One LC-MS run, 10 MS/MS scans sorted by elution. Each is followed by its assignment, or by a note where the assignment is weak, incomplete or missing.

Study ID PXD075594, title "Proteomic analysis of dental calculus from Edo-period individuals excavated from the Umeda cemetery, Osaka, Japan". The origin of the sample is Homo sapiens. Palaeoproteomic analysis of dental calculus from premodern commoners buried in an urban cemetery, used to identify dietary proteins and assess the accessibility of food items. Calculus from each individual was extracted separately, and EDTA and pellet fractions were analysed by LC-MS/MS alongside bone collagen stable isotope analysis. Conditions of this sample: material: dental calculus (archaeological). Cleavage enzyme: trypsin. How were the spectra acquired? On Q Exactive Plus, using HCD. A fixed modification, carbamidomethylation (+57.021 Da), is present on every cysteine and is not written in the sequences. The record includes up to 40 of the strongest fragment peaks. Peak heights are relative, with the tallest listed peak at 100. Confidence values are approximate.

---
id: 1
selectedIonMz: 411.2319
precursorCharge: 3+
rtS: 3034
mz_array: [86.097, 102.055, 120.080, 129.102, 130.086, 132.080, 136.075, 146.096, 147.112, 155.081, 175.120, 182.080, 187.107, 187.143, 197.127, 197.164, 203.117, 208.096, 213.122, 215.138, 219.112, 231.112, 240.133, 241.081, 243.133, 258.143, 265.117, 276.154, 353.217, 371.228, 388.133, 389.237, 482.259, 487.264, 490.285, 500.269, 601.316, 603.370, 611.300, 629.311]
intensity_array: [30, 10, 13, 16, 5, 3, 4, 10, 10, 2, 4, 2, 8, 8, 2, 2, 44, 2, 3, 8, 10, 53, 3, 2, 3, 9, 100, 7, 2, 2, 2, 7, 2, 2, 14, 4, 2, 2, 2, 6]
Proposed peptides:
1) KIEEQ[+0.9840]LTLEK - 0.99
Assignments:
86.097 L/I immonium
129.102 y1-H2O
490.285 y4
102.055 E immonium
147.112 y1
258.143 y2-H2O
276.154 y2
389.237 y3
629.311 b5
130.086 y1-NH3
500.269 b4
603.370 y5
611.300 b5-H2O
482.259 b4-H2O
388.133 int. EEQ[+0.9840]
601.316 a5
353.217 b3-H2O
371.228 b3

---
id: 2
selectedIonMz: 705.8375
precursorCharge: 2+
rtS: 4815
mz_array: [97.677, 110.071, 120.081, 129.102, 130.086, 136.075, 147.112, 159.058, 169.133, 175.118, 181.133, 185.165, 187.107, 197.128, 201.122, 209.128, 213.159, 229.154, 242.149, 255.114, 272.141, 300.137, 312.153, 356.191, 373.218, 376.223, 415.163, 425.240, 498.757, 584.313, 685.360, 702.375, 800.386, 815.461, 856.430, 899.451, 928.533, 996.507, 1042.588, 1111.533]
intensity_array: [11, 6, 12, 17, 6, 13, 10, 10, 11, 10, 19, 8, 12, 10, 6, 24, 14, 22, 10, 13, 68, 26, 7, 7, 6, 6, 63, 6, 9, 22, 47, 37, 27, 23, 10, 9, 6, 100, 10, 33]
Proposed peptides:
1) [+26.0157]-CLDPVDTPNPTR - 0.85
Assignments:
996.507 y9
272.141 a2
415.163 b3
685.360 y6
1111.533 y10
800.386 y7
300.137 b2
584.313 y5
169.133 int. PV-CO
197.128 int. PV
175.118 y1
159.058 a1
498.757 y9^2
899.451 y8
356.191 y3-NH3
312.153 int. DPV
373.218 y3
425.240 int. LDPV

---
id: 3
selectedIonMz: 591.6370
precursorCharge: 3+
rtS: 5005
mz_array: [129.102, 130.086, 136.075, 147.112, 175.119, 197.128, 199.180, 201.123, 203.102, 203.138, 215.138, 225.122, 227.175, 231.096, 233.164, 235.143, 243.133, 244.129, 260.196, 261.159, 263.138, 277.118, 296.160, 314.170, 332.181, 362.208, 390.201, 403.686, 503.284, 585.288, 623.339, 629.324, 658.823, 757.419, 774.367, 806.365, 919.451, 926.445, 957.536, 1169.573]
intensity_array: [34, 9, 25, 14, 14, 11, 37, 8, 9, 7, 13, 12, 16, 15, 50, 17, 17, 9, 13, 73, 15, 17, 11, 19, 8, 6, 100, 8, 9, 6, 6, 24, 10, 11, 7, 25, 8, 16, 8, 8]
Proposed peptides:
1) LLTEFN[+0.9840]KSTDAYELK - 0.99
Assignments:
199.180 a2
129.102 y1-H2O
136.075 Y immonium
227.175 b2
926.445 y8
147.112 y1
260.196 y2
658.823 y11^2
130.086 y1-NH3
1169.573 y10
623.339 y5
585.288 y10^2

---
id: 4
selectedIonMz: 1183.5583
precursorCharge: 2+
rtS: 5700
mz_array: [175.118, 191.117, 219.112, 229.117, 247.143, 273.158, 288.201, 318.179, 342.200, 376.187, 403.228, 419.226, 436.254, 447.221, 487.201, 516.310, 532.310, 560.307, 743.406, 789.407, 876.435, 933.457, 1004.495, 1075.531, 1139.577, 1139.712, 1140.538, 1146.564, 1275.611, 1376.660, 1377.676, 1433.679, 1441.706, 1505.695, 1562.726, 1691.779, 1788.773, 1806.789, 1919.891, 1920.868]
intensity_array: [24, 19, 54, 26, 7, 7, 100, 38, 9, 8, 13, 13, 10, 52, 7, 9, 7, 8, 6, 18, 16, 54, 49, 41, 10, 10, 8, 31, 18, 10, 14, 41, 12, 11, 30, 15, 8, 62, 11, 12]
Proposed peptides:
1) AFVEIN[+0.9840]EQ[+0.9840]GTEAAAGSGSEIDIR - 0.95
Assignments:
288.201 y2
1806.789 y18
219.112 b2
933.457 y9
447.221 b4
1004.495 y10
1075.531 y11
1433.679 y15
318.179 b3
1146.564 y12
1562.726 y16
229.117 int. VE
175.118 y1
191.117 a2
1275.611 y13
789.407 y7
876.435 y8
403.228 y3
419.226 a4
1376.660 y14
342.200 int. VEI
516.310 y4
376.187 int. FVE
1788.773 y18-H2O
560.307 b5
532.310 a5
247.143 int. FV
487.201 int. EIN[+0.9840]E

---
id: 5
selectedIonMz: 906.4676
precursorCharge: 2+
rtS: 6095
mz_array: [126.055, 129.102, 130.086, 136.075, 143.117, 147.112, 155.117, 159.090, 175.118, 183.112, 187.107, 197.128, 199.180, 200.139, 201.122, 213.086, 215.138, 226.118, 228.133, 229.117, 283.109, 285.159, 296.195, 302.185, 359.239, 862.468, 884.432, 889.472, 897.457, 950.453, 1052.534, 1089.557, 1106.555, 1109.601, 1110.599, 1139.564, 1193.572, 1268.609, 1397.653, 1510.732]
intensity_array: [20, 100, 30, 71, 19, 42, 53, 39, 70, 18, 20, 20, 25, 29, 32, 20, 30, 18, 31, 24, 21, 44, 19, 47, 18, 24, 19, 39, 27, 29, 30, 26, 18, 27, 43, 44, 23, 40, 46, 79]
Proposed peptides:
1) [+26.0157]-FKLEESYTLNSDLAR - 0.80
Assignments:
1510.732 y13
136.075 Y immonium
175.118 y1
302.185 b2
1397.653 y12
285.159 b2-NH3
1139.564 y10
1268.609 y11
889.472 y8
201.122 int. DL-CO
228.133 int. LN
215.138 int. TL
1052.534 y9
200.139 int. LN-CO
897.457 prec-H2O^2
229.117 int. DL
197.128 int. TL-H2O
359.239 y3

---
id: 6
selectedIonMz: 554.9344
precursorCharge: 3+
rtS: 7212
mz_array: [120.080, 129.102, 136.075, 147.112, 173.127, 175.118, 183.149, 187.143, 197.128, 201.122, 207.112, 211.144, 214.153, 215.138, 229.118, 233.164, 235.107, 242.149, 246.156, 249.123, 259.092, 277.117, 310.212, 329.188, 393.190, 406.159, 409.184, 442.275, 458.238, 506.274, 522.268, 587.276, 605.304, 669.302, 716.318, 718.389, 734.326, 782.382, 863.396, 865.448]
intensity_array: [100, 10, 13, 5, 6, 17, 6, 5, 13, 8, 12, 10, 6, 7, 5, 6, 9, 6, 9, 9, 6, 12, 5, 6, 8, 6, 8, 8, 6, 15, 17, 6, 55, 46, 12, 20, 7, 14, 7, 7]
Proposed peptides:
1) QLSFEEFIM[+15.9949]LM[+31.9898]AR - 0.90
Assignments:
120.080 F immonium
605.304 y5-CH4SO
669.302 y5
718.389 y6-CH4SO
175.118 y1
522.268 y4
782.382 y6
716.318 b6-H2O
207.112 int. SF-CO
277.117 int. FE
235.107 int. SF
249.123 int. FE-CO
246.156 y2
409.184 y3
201.122 int. LS
734.326 b6
863.396 b7-H2O
214.153 a2
458.238 b4-H2O
587.276 b5-H2O
406.159 int. FEE
259.092 int. EE
242.149 b2
173.127 int. LS-CO
329.188 b3

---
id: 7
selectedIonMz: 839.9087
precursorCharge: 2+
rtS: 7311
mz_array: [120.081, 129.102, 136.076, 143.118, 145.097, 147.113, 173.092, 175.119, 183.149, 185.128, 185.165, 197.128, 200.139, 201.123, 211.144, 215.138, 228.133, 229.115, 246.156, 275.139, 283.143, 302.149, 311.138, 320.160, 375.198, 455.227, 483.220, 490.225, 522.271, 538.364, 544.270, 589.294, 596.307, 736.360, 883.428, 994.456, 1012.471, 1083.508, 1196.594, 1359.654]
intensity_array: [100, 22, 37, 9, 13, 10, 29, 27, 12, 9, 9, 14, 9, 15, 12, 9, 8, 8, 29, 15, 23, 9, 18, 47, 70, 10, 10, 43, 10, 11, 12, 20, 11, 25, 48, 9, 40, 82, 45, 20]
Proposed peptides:
1) TAFYLAEFFVN[+0.9840]EAR - 0.99
Assignments:
120.081 F immonium
1083.508 y9
375.198 y3
883.428 y7
320.160 b3
1196.594 y10
490.225 y4
1012.471 y8
136.076 Y immonium
173.092 b2
246.156 y2
175.119 y1
736.360 y6
283.143 int. FY-CO
589.294 y5
1359.654 y11
311.138 int. FY
145.097 a2
596.307 b5
483.220 b4
455.227 a4
994.456 y8-H2O
185.128 int. LA
302.149 b3-H2O

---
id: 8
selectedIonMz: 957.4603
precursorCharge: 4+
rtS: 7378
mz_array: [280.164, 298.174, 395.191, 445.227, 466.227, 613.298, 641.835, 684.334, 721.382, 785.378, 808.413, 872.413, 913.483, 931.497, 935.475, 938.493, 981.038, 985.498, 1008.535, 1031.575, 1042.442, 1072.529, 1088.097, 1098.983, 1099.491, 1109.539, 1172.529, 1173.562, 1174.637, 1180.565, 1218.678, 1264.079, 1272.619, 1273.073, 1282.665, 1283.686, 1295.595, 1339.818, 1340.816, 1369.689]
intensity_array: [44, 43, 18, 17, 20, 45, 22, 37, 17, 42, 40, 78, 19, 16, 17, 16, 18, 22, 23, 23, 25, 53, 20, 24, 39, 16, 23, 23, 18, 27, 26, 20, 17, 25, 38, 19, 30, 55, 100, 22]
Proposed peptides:
1) FATTFYQHLADSKNDN[+0.9840]DNIFLSPLSISTAFAM[+15.9949]TK picked at isotope +1 - 0.20
2) FATTFYQHLADSKN[+0.9840]DNDNIFLSPLSISTAFAM[+15.9949]TK picked at isotope +1 - 0.20
3) FATTFYQHLADSKN[+0.9840]DN[+0.9840]DNIFLSPLSISTAFAM[+15.9949]TK - 0.15
4) FATTFYQHLADSKNDN[+0.9840]DN[+0.9840]IFLSPLSISTAFAM[+15.9949]TK - 0.10
Assignments (top candidate):
872.413 y8
1072.529 y10
613.298 y5
280.164 int. LSP-H2O
298.174 int. LSP
785.378 y7
808.413 y8-CH4SO
1099.491 b19^2 iso1
1282.665 y12
684.334 y6
1295.595 b11
1180.565 b10
1042.442 b18^2
1098.983 b19^2
1008.535 y10-CH4SO
1172.529 b20^2
1369.689 y13
985.498 y9
641.835 y12^2
466.227 y4
1264.079 b22-NH3^2
395.191 y3
721.382 y7-CH4SO
1109.539 b9

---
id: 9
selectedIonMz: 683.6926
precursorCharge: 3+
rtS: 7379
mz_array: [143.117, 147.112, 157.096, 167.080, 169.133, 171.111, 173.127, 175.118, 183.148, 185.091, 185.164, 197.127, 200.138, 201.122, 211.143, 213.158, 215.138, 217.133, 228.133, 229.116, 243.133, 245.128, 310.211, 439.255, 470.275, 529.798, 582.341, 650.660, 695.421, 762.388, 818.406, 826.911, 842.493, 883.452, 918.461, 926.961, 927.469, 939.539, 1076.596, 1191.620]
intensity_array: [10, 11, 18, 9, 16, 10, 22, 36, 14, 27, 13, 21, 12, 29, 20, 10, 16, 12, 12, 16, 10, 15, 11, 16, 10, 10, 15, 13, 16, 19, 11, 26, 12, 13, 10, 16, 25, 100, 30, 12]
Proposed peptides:
1) VPSIEFNAN[+0.9840]HPFLFFIR - 0.80
2) VPSIEFN[+0.9840]ANHPFLFFIR - 0.15
The fragments leave the site open.
Assignments (top candidate):
939.539 y7
175.118 y1
1076.596 y8
201.122 int. SI
185.091 int. PS
826.911 y13^2
927.469 y15^2 iso1
173.127 int. SI-CO
197.127 b2
762.388 y12^2
157.096 int. PS-CO
926.961 y15^2
215.138 int. IE-CO
695.421 y5
169.133 a2
582.341 y4
245.128 int. PF
883.452 y14^2
1191.620 y9
217.133 int. PF-CO
842.493 y6
818.406 y13-NH3^2
470.275 y7^2
243.133 int. IE
918.461 y15-NH3^2
167.080 int. PS-H2O

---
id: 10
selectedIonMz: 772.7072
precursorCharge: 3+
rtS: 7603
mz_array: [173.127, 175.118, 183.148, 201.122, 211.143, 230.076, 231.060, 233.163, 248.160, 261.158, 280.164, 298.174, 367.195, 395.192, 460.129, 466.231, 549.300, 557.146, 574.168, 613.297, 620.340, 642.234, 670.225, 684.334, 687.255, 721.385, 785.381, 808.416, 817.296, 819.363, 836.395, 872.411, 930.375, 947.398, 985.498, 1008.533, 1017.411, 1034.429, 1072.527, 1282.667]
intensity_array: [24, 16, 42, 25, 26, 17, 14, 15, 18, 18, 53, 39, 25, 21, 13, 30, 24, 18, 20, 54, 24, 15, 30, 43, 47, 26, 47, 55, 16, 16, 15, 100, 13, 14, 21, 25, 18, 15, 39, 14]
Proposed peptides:
1) NDN[+0.9840]DNIFLSPLSISTAFAM[+15.9949]TK - 0.60
2) N[+0.9840]DNDNIFLSPLSISTAFAM[+15.9949]TK - 0.30
The fragments leave the site open.
Assignments (top candidate):
872.411 y8
808.416 y8-CH4SO
613.297 y5
280.164 int. LSP-H2O
687.255 b6
785.381 y7
684.334 y6
183.148 int. PL-CO
1072.527 y10
298.174 int. LSP
670.225 b6-NH3
466.231 y4
721.385 y7-CH4SO
211.143 int. PL
1008.533 y10-CH4SO
201.122 int. LS
173.127 int. LS-CO
549.300 y5-CH4SO
620.340 y6-CH4SO
395.192 y3
985.498 y9
574.168 b5
248.160 y2
557.146 b5-NH3
1017.411 b9-NH3
261.158 int. IF
230.076 b2
817.296 b7-NH3
1034.429 b9
233.163 int. IF-CO
947.398 b8
231.060 int. DN[+0.9840]
1282.667 y12
460.129 b4
930.375 b8-NH3